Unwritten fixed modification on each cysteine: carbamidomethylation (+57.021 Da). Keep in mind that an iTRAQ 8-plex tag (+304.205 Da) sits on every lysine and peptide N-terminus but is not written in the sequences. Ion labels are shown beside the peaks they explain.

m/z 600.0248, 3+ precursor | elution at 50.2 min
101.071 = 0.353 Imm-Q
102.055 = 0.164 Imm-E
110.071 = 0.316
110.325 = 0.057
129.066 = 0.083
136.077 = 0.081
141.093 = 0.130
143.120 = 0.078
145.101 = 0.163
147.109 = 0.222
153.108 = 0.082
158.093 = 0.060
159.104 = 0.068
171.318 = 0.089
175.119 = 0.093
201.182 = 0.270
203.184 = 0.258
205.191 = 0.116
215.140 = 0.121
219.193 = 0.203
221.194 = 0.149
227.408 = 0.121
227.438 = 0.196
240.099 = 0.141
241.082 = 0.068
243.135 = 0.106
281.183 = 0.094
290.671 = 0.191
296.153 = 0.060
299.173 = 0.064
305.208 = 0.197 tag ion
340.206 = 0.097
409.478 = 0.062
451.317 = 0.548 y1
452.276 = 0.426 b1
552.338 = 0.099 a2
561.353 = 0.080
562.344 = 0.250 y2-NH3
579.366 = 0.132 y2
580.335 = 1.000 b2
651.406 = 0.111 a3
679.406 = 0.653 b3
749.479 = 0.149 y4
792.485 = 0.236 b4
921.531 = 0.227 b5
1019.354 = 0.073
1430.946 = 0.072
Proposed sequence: FQVLEQGLQK
P(correct): 99%
Chemical formula: C68[13C]14H136N20[15N]2O22
Calculated mass: 1797.0610 Da
Bond coverage: 8 of 9
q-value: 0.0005
Source protein: Olfactomedin like 1 (OLFML1, A0A452FXE3)
Protein positions: 39-48
Species: Capra hircus
Neutral mass: 1797.053 Da

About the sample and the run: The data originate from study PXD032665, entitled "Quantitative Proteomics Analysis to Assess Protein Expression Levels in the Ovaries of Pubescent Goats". Organism of origin: Capra hircus. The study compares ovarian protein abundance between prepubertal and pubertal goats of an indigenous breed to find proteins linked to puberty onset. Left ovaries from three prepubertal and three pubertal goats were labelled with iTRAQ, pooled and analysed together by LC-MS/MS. Conditions of this sample: strain: Anhui white goat; material: ovary; itraq mix: prepubertal and pubertal ovaries. enzyme=trypsin. Mass spectrometer: Q Exactive HF.